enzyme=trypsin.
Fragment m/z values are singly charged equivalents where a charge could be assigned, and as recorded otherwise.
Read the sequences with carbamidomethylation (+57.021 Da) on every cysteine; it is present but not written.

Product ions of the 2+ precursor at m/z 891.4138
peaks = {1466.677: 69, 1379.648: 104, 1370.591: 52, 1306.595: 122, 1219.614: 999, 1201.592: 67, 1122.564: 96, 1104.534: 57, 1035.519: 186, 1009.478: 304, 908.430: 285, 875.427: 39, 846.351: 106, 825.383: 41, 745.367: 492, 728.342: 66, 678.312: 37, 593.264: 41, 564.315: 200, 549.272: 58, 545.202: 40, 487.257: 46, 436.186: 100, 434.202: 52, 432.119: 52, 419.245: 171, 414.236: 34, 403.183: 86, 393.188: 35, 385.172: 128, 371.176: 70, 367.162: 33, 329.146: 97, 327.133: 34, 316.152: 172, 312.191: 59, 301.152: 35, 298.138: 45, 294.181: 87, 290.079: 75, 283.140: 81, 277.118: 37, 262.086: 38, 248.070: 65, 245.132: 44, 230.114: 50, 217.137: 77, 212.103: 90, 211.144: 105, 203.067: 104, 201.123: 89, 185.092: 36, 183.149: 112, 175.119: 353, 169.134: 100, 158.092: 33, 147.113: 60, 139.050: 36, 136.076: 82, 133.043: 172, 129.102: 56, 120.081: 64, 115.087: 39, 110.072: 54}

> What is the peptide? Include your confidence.
1. SDLSCPLTYPNDMIR (near certain)

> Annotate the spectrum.
imm(C(cam)) 133.043 | imm(Y) 136.076 | y1-NH3 158.092 | y1 175.119 | internal PL-CO 183.149 | internal LS 201.123 | b2 203.067 | internal PL 211.144 | internal PN 212.103 | internal MI-CO 217.137 | internal MI 245.132 | internal SC 248.070 | internal PLT-H2O 294.181 | b3-H2O 298.138 | internal PLT 312.191 | b3 316.152 | internal PND 327.133 | internal CPL 371.176 | b4-H2O 385.172 | b4 403.183 | y3 419.245 | b5-H2O 545.202 | y6-NH3 728.342 | y6 745.367 | y7 908.430 | y8 1009.478 | y9 1122.564 | y10 1219.614 | y11 1379.648 | y12 1466.677

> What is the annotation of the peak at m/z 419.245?
m/z 419.245 corresponds to y3, i.e. the last 3 residues (MIR), charge 1+.